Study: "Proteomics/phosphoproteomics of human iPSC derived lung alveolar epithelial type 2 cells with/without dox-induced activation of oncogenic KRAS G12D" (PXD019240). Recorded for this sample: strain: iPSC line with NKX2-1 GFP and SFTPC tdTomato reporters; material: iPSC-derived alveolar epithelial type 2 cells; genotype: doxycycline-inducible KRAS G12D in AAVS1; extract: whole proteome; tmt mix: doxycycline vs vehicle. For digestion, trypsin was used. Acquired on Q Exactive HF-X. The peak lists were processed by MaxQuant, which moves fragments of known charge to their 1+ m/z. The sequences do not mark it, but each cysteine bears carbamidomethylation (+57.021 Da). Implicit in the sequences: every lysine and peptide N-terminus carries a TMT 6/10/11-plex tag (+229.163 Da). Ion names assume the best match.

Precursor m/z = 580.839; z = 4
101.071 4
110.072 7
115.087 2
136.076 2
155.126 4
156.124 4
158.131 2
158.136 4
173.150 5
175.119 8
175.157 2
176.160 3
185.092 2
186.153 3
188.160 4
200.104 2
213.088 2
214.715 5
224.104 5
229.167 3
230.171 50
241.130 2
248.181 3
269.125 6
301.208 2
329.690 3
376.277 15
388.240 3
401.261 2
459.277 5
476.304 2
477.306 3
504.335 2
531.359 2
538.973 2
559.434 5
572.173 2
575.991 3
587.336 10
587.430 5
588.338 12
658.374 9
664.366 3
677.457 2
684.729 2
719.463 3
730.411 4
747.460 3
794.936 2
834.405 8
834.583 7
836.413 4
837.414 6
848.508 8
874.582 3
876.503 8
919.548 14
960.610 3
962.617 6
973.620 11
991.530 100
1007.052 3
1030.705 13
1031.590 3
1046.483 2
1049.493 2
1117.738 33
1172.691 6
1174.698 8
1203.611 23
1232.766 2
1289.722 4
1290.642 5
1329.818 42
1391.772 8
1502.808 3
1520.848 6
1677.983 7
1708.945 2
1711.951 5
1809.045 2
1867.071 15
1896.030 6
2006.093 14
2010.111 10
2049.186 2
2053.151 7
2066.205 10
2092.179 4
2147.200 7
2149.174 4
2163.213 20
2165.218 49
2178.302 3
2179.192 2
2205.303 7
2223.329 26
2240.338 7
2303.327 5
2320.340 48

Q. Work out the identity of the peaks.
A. y1 +K (376.277), y3 +TK (834.583), y5 +PV (1030.705), y6 +S (1117.738), y7 +D (1232.766), y8 +P (1329.818), b1 +K (587.430), b2 +C (747.460), b3 +E (876.503), b4 +D (991.530), b6 +PD (1203.611), b7 +S (1290.642), a1 (559.434), a2 (719.463), a3 (848.508), p (2320.340), tag ion (230.171)

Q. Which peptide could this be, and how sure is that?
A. KCEDPDSPVTKK
Certainty: confident

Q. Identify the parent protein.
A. tRNA-specific adenosine deaminase 1 (ADAT1, Q9BUB4), residues 185 to 196.

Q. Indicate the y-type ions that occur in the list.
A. y1, y3, y5, y6, y7 and y8.

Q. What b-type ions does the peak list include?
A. b1, b2, b3, b4, b6 and b7.